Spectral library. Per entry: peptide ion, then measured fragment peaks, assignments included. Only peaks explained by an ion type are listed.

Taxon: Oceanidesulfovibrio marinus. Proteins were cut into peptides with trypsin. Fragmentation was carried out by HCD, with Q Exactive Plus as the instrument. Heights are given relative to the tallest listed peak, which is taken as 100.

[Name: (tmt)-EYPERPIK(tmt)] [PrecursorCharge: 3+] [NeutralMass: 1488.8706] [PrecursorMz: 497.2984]
#peak_mz	RelativeIntensity	ion
102.055	12	Imm-E
112.087	9	Imm-R-NH3
136.075	12	Imm-Y
230.170	68	whole tag
293.709	13	y3^2
331.217	8	a1
359.212	21	b1
363.247	10	y4-NH3^2
371.760	21	y4^2
376.275	100	y1
452.738	38	b5^2
489.358	12	y2
522.275	38	b2
557.807	7	b7^2
566.340	21	y7^2
586.411	56	y3
748.370	16	b4
887.447	7	b5-NH3
Estimated confidence: very high, 99%

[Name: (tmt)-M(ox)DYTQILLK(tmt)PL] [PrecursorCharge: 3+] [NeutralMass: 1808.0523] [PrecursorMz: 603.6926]
#peak_mz	RelativeIntensity	ion
101.071	12	Imm-Q
136.076	16	Imm-Y
229.154	100	y2
230.170	77	whole tag
428.234	5	b2-CH4SO
492.232	14	b2
568.402	4	y3-H2O
584.433	32	int. LLK(tmt)
586.411	16	y3
655.296	17	b3
697.517	8	int. ILLK(tmt)
699.496	17	y4
738.329	9	b4-H2O
756.342	11	b4
790.959	19	b9^2
812.580	12	y5
820.404	8	b5-CH4SO
884.402	44	b5
933.490	4	b6-CH4SO
997.483	11	b6
1110.575	4	b7
1159.663	4	b8-CH4SO
Estimated confidence: very high, 99%

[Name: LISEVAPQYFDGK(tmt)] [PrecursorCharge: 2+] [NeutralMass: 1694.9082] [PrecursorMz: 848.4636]
#peak_mz	RelativeIntensity	ion
171.113	3	int. VA
198.124	3	int. PQ-CO
199.071	3	int. SE-H2O
199.180	26	a2
201.123	5	int. IS
217.082	23	int. SE
226.118	24	int. PQ
227.175	20	b2
229.118	3	int. EV
230.170	8	whole tag
296.197	4	b3-H2O
298.139	8	int. SEV-H2O
300.155	3	int. EVA
312.154	6	int. ISE-H2O
314.207	9	b3
316.150	36	int. SEV
330.166	6	int. ISE
376.275	7	y1
387.187	22	int. SEVA
389.181	8	int. PQY
415.254	3	a4
425.239	13	b4-H2O
429.234	16	int. ISEV
433.297	63	y2
443.250	13	b4
524.307	3	b5-H2O
533.774	4	y7-NH3^2
542.284	23	y7^2
548.324	19	y3
577.806	6	y8^2
585.359	3	a6
595.344	4	b6-H2O
613.355	4	b6
651.276	4	int. PQYFD
695.393	26	y4
858.456	25	y5
969.487	3	y6-NH3
986.514	5	y6
1065.552	3	y7-H2O
1083.567	100	y7
1154.605	28	y8
1253.676	5	y9
1469.743	3	y11
Estimated confidence: very high, 99%

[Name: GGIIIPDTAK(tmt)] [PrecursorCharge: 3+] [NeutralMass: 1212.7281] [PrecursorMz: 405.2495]
#peak_mz	RelativeIntensity	ion
115.050	4	b2
143.118	6	int. GI-CO
145.097	5	int. TA-CO
171.113	2	int. GI
173.092	2	int. TA
185.092	8	int. PD-CO
199.180	20	int. II-CO
200.139	6	a3
213.087	22	int. PD
224.160	5	y2^2
227.175	12	int. II
228.134	35	b3
230.170	19	whole tag
265.679	3	y3-H2O^2
296.124	9	int. PDT-H2O
313.223	15	a4
314.134	9	int. PDT
323.191	6	y4-H2O^2
326.170	2	int. IPD
341.218	31	b4
371.718	42	y5-H2O^2
376.275	100	y1
380.723	14	y5^2
426.307	5	a5
428.260	4	y6-H2O^2
447.312	43	y2
454.301	5	b5
548.360	23	y3
645.376	9	y4-H2O
663.387	14	y4
742.430	8	y5-H2O
760.438	7	y5
Estimated confidence: very high, 99%

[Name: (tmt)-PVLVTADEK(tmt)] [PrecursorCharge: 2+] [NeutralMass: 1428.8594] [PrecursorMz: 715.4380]
#peak_mz	RelativeIntensity	ion
230.170	100	whole tag
376.275	31	y1
398.296	17	a2
426.291	37	b2
487.308	3	y2-H2O
505.318	58	y2
511.380	6	a3
539.375	38	b3
610.452	3	a4
620.345	11	y3
638.443	31	b4
691.382	14	y4
706.434	8	precursor-H2O^2
792.430	31	y5
792.521	3	b6-H2O
810.528	4	b6
891.498	21	y6
925.555	26	b7
1004.583	16	y7
1054.602	6	b8
1103.647	5	y8
Estimated confidence: very high, 99%

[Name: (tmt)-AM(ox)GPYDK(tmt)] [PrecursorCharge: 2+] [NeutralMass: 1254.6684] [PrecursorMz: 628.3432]
#peak_mz	RelativeIntensity	ion
136.076	1	Imm-Y
230.170	12	whole tag
273.212	3	a1
301.207	6	b1
376.275	14	y1
384.244	2	b2-CH4SO
441.266	1	b3-CH4SO
448.243	2	b2
491.302	1	y2
596.342	100	precursor-CH4SO^2
619.335	3	precursor-H2O^2
751.418	1	y4
808.441	3	y5
816.409	4	b6-CH4SO
880.408	3	b6
891.478	2	y6-CH4SO
Estimated confidence: very high, 99%